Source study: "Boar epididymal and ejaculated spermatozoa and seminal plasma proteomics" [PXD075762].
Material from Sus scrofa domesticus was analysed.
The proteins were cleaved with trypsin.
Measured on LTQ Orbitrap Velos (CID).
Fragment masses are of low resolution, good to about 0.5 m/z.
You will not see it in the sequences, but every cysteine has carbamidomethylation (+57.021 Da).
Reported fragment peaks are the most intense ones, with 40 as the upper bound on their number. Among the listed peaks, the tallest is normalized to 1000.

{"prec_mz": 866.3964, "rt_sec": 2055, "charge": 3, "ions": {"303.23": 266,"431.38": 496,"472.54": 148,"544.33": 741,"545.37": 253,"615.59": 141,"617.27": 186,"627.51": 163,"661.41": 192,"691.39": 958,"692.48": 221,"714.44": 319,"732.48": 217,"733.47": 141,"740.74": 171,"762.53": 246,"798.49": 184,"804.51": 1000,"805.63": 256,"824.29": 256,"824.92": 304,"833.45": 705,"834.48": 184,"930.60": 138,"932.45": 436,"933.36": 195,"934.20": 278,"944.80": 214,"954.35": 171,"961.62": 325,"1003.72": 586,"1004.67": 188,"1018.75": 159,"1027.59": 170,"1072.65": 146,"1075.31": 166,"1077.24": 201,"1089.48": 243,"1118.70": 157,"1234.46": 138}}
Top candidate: EREM(diox)VATQQEMNDAQLM(ox)LQQR
Confidence: 20%
Alternatives: EREMVATQQEM(diox)NDAQLM(ox)LQQR [15%]
Same sequence; the site is what is uncertain.
Observed mass: 2596.167 Da
Assigned peaks, taking the likeliest candidate:
m/z 303.23: y2
m/z 431.38: y3
m/z 544.33: y4
m/z 545.37: y4 M+1
m/z 691.39: y5
m/z 692.48: y5 M+1
m/z 740.74: b12^2
m/z 804.51: y6
m/z 805.63: y6 M+1
m/z 833.45: b14^2
m/z 932.45: y7
m/z 933.36: y7 M+1
m/z 954.35: b16^2
m/z 1003.72: y8
m/z 1004.67: y8 M+1
m/z 1027.59: b17^2
m/z 1118.70: y9
m/z 1234.46: b10 or y20^2